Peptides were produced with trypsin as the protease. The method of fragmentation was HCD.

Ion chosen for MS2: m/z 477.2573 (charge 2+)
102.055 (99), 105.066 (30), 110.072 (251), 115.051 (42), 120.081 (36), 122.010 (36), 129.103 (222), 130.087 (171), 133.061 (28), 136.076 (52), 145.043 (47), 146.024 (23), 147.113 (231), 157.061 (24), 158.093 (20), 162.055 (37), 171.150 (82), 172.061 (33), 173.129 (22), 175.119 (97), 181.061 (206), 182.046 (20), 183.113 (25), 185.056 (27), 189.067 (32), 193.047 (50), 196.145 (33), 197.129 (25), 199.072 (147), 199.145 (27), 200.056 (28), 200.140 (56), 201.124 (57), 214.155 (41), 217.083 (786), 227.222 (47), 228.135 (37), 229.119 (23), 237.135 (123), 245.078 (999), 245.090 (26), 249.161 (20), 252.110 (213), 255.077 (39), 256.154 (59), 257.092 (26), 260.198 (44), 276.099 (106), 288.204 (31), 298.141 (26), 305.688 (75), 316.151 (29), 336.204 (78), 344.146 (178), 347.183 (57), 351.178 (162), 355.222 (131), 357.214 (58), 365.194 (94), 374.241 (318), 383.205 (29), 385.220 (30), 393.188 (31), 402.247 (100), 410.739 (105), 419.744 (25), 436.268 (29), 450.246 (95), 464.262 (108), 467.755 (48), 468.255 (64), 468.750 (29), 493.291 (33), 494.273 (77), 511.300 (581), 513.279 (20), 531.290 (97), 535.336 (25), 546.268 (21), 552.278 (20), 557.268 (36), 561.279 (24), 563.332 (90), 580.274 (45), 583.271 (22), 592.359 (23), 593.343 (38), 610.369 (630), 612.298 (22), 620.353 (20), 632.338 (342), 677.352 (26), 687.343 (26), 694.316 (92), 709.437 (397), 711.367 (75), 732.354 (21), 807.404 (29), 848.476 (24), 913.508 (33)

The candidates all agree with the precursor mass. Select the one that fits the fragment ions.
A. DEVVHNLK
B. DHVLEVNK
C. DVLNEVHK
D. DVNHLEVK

Option A: DEVVHNLK. How many b and y ions match? 15 for A, 4 for B, 3 for C and 3 for D.

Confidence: confident, 99%
Explained peaks: 102.055: imm. E; 110.072: imm. H; 129.103: y1-18; 130.087: y1-17; 147.113: y1; 171.150: internal-VV-28; 199.145: internal-VV; 200.140: internal-NL-28; 201.124: internal-EV-28; 217.083: a2; 228.135: internal-NL; 229.119: internal-EV; 237.135: internal-VH; 245.078: b2; 252.110: internal-HN; 256.154: y4^2+; 260.198: y2; 305.688: y5^2+; 316.151: a3; 336.204: internal-VVH; 344.146: b3; 351.178: internal-VHN; 355.222: y6^2+; 357.214: y3-17; 365.194: internal-HNL; 374.241: y3; 410.739: y7-18^2+; 419.744: y7^2+; 450.246: internal-VVHN; 464.262: internal-VHNL; 468.255: precursor-18^2+; 493.291: y4-18; 494.273: y4-17; 511.300: y4; 552.278: a5; 580.274: b5; 593.343: y5-17; 610.369: y5; 694.316: b6; 709.437: y6; 807.404: b7